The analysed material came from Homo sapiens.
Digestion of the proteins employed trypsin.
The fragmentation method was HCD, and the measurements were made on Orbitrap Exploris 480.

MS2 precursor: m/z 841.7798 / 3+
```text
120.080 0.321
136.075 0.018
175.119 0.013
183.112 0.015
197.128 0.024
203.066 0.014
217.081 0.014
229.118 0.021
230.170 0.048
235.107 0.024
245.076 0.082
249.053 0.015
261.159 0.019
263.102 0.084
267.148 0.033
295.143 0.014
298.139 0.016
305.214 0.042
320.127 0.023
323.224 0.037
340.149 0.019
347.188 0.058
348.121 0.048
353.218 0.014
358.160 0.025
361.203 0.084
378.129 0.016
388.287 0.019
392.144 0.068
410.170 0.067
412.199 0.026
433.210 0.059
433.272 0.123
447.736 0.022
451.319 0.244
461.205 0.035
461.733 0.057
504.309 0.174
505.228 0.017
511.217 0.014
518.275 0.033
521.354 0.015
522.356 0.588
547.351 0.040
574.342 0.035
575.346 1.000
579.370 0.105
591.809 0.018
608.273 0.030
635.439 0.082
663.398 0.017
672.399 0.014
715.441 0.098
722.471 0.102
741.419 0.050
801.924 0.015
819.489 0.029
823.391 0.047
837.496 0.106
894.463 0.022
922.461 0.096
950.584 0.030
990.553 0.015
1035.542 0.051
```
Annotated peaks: 451.319 y1 +K(+304.21) | 522.356 y2 +A | 635.439 y3 +I | 722.471 y4 +S | 837.496 y5 +D | 950.584 y6 +L | 433.272 b1 +(+304.21)-Q | 504.309 b2 +A | 575.346 b3 +A | 672.399 b4 +P | 823.391 b5 +C(+47.98) | 922.461 b6 +V | 1035.542 b7 +L | 819.489 y5-18 | 547.351 a3 | 894.463 a6 | 203.066 DS internal | 217.081 DE-28 internal | 229.118 LD internal | 235.107 FD-28 internal | 245.076 DE internal | 249.053 PC(+47.98) internal | 261.159 LF internal | 263.102 FD internal | 267.148 FF-28 internal | 295.143 FF internal | 340.149 DEL-18 internal | 348.121 PC(+47.98)V internal | 358.160 DEL internal | 392.144 FDE internal | 410.170 FFD internal | 461.205 PC(+47.98)VL internal | 505.228 FDEL internal | 511.217 C(+47.98)VLF internal | 608.273 PC(+47.98)VLF internal | 120.080 immonium F | 305.214 whole tag
Best match: (+304.21)-QAAPC(+47.98)VLFFDELDSIAK(+304.21)
Reliability: very likely, 90%
Also possible: none
Molecular formula: C101[13C]14H181N21[15N]4O35S
Theoretical neutral mass: 2522.3224 Da
Precursor error: -1.9 ppm
Intensity explained: 80%
Backbone bonds with an ion: 13 of 16
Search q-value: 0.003
Observed mass: 2522.318 Da